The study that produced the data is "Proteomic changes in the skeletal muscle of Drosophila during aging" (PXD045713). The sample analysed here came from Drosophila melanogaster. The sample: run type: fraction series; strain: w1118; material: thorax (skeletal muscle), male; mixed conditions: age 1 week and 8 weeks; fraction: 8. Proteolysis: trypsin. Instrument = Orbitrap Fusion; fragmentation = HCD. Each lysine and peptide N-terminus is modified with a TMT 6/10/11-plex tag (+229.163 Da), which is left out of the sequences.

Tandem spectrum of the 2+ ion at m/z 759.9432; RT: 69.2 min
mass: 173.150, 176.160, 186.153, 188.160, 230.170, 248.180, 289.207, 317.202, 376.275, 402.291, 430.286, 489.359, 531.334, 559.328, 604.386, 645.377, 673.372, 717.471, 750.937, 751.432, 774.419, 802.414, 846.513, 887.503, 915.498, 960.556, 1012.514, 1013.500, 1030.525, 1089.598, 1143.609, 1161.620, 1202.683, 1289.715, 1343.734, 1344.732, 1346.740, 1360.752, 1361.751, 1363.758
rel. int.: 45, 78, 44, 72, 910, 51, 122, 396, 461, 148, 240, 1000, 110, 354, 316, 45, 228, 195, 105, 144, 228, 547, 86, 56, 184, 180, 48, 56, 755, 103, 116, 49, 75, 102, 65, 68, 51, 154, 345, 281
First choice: SLENEIDLK
Match confidence: 99%
Share of listed intensity explained: 84%
Bonds covered: 8 of 8
Protein match: Golgi SNAP receptor complex member 1 (Gos28, Q9VE50)
Residues: 15-23
Taxon: Drosophila melanogaster
Peaks accounted for: y2 at 489.359, intact tag at 230.170, b7 at 1030.525, b5 at 802.414, y1 at 376.275, b1 at 317.202, b3 at 559.328, y3 at 604.386, b2 at 430.286, b4 at 673.372, a5 at 774.419, y4 at 717.471, b6 at 915.498, y6 at 960.556, a2 at 402.291, prec-NH3++ at 751.432, a1 at 289.207, b8 at 1143.609, a3 at 531.334, prec-H2O++ at 750.937, y7 at 1089.598, y5 at 846.513, y8 at 1202.683, b7-NH3 at 1013.500, a6 at 887.503, b7-H2O at 1012.514, a4 at 645.377